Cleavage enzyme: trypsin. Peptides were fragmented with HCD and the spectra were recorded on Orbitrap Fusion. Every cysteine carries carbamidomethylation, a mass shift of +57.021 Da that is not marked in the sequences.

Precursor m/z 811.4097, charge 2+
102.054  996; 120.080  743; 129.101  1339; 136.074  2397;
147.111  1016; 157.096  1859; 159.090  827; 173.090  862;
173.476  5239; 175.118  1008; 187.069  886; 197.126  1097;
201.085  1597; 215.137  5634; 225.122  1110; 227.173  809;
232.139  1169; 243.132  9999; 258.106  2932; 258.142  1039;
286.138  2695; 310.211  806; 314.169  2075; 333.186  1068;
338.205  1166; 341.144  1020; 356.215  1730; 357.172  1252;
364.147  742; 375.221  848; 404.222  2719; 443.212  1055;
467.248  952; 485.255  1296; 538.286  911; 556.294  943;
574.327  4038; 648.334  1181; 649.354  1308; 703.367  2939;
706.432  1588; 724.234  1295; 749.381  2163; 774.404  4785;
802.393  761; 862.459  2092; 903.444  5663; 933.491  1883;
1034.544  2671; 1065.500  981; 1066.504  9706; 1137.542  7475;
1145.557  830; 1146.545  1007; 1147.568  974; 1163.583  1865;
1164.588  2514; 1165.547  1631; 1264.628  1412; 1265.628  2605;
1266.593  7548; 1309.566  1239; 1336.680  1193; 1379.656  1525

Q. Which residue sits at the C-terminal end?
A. It is arginine (R).

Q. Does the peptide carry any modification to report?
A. No modification to report.

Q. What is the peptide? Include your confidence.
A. ELIEAYEAEGIATGR (99%)

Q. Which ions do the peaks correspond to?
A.
102.05  a1
136.07  Y immonium
173.09  int(AT)
175.12  y1
187.07  int(EG)
201.09  int(EA)
215.14  a2
225.12  b2-H2O
227.17  int(LI)
232.14  y2
243.13  b2
258.11  int(AEG)
314.17  int(IEA)
333.19  y3
338.21  b3-H2O
356.22  b3
364.15  int(EAY)
404.22  y4
467.25  b4-H2O
485.26  b4
538.29  b5-H2O
556.29  b5
574.33  y6
703.37  y7
774.40  y8
802.39  precursor-H2O^2
903.44  y9
1066.50  y10
1137.54  y11
1266.59  y12
1379.66  y13

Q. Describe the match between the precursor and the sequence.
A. The calculated m/z comes out at 811.4070, for an error of +3.3 ppm.

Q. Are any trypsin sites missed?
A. There are none.

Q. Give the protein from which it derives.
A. chitinase (ROHU_025725, A0A498MIC9), residues 170 to 184 (shared; other genes: 2).